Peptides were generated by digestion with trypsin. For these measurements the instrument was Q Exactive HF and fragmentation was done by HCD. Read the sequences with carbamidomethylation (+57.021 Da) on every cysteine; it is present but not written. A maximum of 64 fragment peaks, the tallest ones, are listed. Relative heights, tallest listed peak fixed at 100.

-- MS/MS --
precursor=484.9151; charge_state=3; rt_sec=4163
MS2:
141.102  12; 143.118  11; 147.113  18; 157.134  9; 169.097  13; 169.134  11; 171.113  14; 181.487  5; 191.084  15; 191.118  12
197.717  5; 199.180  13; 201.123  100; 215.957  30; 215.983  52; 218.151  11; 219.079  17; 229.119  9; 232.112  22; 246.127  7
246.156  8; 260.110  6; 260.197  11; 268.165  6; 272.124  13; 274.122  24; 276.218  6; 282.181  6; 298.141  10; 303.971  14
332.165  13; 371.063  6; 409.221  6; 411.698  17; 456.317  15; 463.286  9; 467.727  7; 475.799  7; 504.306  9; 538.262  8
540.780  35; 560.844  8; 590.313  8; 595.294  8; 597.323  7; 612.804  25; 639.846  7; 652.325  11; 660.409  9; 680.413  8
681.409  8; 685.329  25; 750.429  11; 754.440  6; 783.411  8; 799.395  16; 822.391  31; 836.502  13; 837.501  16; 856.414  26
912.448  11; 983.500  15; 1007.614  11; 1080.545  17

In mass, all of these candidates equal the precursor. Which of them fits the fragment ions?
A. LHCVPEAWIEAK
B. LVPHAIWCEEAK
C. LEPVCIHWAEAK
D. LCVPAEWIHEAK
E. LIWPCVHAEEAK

Best fit: D
Ion matches (b and y): 2 for A, 2 for B, 2 for C, 10 for D and 3 for E.

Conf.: very high
Ions assigned: 201.123 y2-NH3 | 540.780 y9++ | 856.414 b7 | 274.122 b2 | 147.113 y1 | 1080.545 y9 | 983.500 y8 | 652.325 b6-H2O | 912.448 y7 | 218.151 y2 | 298.141 internal-PAE | 590.313 y10++ | 783.411 y6 | 246.127 a2 | 268.165 internal-VPA
Probable second peptide in the scan: DITSTIHFEAYR, charge 3, m/z 484.91; its peaks: 229.119 b2 | 409.221 y3 | 538.262 y4 | 685.329 y5 | 822.391 y6